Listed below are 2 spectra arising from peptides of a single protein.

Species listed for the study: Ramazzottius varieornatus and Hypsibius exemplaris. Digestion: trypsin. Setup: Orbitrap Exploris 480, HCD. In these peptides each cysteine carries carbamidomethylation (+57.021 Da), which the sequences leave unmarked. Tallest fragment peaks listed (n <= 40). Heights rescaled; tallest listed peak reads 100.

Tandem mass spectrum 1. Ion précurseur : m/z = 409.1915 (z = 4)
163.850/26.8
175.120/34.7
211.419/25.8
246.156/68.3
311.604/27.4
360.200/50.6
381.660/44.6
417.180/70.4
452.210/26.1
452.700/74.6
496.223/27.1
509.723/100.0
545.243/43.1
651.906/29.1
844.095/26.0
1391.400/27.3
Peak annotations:
175.12  y1 +R
246.16  y2 +A
360.20  y3 +N
381.66  b7++
417.18  b8++ +A
452.70  b9++ +A
509.72  b10++ +N
545.24  b11++ +A
Proposed peptides:
* ADHAETHAANANANAR: 0.99

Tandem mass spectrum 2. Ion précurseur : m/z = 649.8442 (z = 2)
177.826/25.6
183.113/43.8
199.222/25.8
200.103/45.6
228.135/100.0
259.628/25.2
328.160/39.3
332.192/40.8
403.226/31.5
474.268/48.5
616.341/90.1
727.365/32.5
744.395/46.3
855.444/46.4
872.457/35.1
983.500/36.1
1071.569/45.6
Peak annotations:
332.19  y3 +NAK
403.23  y4 +A
474.27  y5 +A
616.34  y7 +AA
744.40  y8 +Q
872.46  y9 +Q
1071.57  y11 +AQ
228.14  b3 +AGV
727.37  y8-NH3
855.44  y9-NH3
983.50  y10-NH3
200.10  int AQ
328.16  int AQQ
Proposed peptides:
* AGVAQQQAAAANAK: 0.99

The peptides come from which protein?
Glycine zipper domain-containing protein (RvY_13337-1, A0A1D1VW31, Ramazzottius varieornatus).

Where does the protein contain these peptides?
AGVAQQQAAAANAK (70-83), ADHAETHAANANANAR (84-99).

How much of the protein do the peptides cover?
Coverage 10% (30/314 residues).